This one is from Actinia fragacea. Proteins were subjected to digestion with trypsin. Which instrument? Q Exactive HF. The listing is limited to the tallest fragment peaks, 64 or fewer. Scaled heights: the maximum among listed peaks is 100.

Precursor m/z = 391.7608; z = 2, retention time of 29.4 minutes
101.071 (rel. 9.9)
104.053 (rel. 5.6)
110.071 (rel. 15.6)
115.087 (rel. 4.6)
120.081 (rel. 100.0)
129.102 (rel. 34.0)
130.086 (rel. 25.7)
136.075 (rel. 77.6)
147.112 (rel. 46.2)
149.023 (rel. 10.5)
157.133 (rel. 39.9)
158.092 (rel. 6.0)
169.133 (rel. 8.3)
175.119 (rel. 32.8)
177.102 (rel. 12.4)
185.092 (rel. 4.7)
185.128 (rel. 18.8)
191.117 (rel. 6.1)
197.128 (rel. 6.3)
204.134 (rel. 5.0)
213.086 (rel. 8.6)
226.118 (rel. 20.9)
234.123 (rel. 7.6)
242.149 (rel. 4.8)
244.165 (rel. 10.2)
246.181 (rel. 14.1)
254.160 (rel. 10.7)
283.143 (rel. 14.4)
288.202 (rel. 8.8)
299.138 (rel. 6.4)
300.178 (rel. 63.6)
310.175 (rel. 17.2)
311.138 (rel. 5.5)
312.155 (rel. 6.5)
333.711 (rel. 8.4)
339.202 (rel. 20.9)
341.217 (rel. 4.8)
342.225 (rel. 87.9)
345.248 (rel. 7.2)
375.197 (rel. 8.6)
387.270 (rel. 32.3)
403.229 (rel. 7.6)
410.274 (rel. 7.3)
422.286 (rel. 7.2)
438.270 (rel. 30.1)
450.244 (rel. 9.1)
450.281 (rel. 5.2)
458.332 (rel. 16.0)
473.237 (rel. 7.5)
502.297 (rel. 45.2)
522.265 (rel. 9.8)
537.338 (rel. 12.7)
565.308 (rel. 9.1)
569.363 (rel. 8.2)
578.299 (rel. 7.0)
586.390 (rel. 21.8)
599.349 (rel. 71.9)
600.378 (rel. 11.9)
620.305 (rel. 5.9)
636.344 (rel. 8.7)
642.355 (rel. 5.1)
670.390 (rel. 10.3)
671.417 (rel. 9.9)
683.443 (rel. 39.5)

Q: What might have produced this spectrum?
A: VPQLVVK (high)

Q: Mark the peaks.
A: 342.225 = y_6++ | 147.112 = y_1+ | 683.443 = y_6+ | 129.102 = y_1-H2O+ | 438.270 = b_4+ | 130.086 = y_1-NH3+ | 586.390 = y_5+ | 339.202 = int(PQL) | 458.332 = y_4+ | 246.181 = y_2+ | 537.338 = b_5+ | 101.071 = Imm-Q | 333.711 = y_6-NH3++ | 169.133 = a_2+ | 569.363 = y_5-NH3+ | 410.274 = a_4+ | 345.248 = y_3+ | 197.128 = b_2+ | 341.217 = int(QLV)

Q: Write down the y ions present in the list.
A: y1, y2, y3, y4, y5 and y6.

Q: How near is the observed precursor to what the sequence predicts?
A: Against the calculated m/z of 391.7604, the error is +1.1 ppm.